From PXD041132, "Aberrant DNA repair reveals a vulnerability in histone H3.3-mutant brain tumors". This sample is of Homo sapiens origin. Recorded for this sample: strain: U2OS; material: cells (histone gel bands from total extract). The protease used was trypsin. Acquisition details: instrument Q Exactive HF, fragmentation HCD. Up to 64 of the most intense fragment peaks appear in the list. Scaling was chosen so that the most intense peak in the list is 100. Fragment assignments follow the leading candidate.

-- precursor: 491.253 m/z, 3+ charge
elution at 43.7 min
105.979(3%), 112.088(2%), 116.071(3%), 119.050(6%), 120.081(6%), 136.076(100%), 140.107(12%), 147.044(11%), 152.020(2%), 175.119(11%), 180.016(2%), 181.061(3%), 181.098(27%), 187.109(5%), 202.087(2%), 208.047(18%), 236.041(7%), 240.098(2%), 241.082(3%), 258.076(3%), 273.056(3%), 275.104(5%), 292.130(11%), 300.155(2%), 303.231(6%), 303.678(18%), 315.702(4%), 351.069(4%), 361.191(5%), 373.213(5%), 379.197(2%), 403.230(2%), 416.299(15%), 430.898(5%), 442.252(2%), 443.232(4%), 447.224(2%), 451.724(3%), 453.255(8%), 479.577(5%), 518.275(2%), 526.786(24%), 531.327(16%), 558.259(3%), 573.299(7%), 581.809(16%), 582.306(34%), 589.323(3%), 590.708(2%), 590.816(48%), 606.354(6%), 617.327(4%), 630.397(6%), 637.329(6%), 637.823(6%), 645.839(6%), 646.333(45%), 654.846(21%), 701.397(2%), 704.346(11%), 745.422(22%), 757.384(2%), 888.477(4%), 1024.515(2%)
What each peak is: {"112.088": "immonium R-NH3", "120.081": "immonium F", "136.076": "immonium Y", "175.119": "y1", "275.104": "b2-NH3", "292.130": "b2", "300.155": "int(K[Propionyl]D)", "303.678": "y4 2+", "361.191": "y5 2+", "442.252": "y3-NH3", "447.224": "int(FK[Propionyl]D)", "453.255": "y6 2+", "518.275": "y7-NH3 2+", "526.786": "y7 2+", "581.809": "y8-H2O 2+", "582.306": "y8-NH3 2+", "589.323": "y4-NH3", "590.816": "y8 2+", "606.354": "y4", "645.839": "y9-H2O 2+", "646.333": "y9-NH3 2+", "654.846": "y9 2+", "704.346": "y5-NH3", "888.477": "y6-NH3"}
First choice: YQQFK[Propionyl]DFQRR
Est. probability: 0.90
Modifications: propionylation on K5; Molecular formula: C67H98N20O18; Calculated monoisotopic mass: 1470.7368 Da; Matched intensity: 62%; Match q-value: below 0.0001; Order not shown by the fragments: F7-R9